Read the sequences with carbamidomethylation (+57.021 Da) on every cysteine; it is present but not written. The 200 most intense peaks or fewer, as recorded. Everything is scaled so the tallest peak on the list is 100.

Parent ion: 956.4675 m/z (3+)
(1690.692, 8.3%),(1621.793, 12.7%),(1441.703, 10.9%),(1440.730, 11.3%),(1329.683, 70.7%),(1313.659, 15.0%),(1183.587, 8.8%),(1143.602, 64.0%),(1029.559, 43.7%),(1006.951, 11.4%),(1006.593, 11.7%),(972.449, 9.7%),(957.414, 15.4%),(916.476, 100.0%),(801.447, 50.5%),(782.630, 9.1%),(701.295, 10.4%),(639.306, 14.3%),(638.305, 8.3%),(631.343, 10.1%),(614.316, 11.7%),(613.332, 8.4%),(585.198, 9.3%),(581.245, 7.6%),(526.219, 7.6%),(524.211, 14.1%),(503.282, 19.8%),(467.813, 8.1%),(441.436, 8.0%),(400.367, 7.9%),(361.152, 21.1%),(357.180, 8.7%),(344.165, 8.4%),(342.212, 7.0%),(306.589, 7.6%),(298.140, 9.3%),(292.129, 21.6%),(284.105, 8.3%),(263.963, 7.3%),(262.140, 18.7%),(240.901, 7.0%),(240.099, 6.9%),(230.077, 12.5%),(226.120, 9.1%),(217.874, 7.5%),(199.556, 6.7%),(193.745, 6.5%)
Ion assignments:
b_3: 230.077
y_2: 262.140
internal YQ: 292.129
internal QLD: 357.180
y_4: 503.282
y_5-18: 613.332
y_5-17: 614.316
y_5: 631.343
b_8-18: 701.295
y_7: 801.447
y_8: 916.476
b_11-18: 972.449
y_9: 1029.559
y_10: 1143.602
y_11: 1329.683
Leading candidate: GDGMTSAVASIGSIYQWNLDGLQQLDK, probable
Mods: none | Calculated monoisotopic mass: 2866.3807 Da | Intensity explained: 60% | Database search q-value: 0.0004 | From protein: 26S proteasome regulatory subunit RPN1 (RPN1, P38764) | Taxon: Saccharomyces cerevisiae | Stretches of unproven order: G1-G3, M4-Q16, G21-L22, Q24-L25, D26-K27

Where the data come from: The sample analysed here came from Saccharomyces cerevisiae. Proteolysis: trypsin. Acquisition instrument: Orbitrap Fusion Lumos. Multiply charged fragments may be listed at their singly charged m/z, since the data were charge-deconvoluted.